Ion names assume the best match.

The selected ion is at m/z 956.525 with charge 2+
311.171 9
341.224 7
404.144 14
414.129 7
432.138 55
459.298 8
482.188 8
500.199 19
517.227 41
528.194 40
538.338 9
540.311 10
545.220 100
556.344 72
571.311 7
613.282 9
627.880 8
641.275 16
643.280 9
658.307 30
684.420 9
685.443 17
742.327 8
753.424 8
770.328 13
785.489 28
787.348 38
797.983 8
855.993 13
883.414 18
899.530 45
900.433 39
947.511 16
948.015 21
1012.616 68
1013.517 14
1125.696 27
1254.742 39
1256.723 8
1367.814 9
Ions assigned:
311.17,int(PNV)
404.14,a4
414.13,b4-H2O
432.14,b4
459.30,y4
517.23,a5
528.19,b5-NH3
545.22,b5
556.34,y5
627.88,y11 2+
641.28,b6-NH3
658.31,b6
684.42,y12 2+
770.33,b7-NH3
785.49,y7
787.35,b7
797.98,y14 2+
883.41,b8-NH3
899.53,y8
900.43,b8
947.51,precursor-H2O 2+
948.02,precursor-NH3 2+
1012.62,y9
1013.52,b9
1125.70,y10
1254.74,y11
1367.81,y12
Sequences that fit:
1. DSDNIIELLNTKPNVVK, confident, 99%
Matched intensity: 86% | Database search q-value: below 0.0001 | Observed mass: 1911.035 Da | Order taken from the database: D1-D3, T11-K12, N14-K17

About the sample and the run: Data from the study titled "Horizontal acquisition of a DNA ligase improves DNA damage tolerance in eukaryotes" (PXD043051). The sample material stems from Adineta vaga. Recorded for this sample: material: whole animal soluble protein extract. The enzyme used for digestion was trypsin. Measured on timsTOF Pro.